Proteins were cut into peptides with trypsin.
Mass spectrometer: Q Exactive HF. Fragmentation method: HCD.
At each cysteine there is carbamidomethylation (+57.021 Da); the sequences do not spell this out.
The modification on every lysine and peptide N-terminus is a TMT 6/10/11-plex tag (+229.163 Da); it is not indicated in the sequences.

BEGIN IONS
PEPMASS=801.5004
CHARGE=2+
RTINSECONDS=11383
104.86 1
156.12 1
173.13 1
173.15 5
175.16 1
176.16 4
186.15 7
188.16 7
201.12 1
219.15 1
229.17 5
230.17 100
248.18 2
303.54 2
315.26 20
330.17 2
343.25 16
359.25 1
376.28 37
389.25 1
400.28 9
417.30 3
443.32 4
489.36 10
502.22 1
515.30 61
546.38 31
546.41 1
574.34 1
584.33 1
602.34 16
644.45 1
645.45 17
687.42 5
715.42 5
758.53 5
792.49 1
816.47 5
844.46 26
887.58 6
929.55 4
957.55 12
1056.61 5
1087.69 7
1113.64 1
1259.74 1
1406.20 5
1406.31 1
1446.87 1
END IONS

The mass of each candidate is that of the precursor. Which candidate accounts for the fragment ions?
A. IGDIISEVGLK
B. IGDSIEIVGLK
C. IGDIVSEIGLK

B.

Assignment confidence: 99%
Fragment matches: [(376.28, "y(1)"), (489.36, "y(2)"), (546.38, "y(3)"), (645.45, "y(4)"), (758.53, "y(5)"), (887.58, "y(6)"), (1087.69, "y(8)"), (1259.74, "y(10)"), (343.25, "b(1)"), (400.28, "b(2)"), (515.30, "b(3)"), (602.34, "b(4)"), (715.42, "b(5)"), (844.46, "b(6)"), (957.55, "b(7)"), (1056.61, "b(8)"), (1113.64, "b(9)"), (359.25, "y(1)-NH3"), (584.33, "b(4)-H2O"), (315.26, "a(1)"), (574.34, "a(4)"), (687.42, "a(5)"), (816.47, "a(6)"), (929.55, "a(7)"), (792.49, "prec-H2O 2+"), (173.13, "SI-CO internal"), (201.12, "SI internal"), (330.17, "SIE internal"), (230.17, "tag ion")]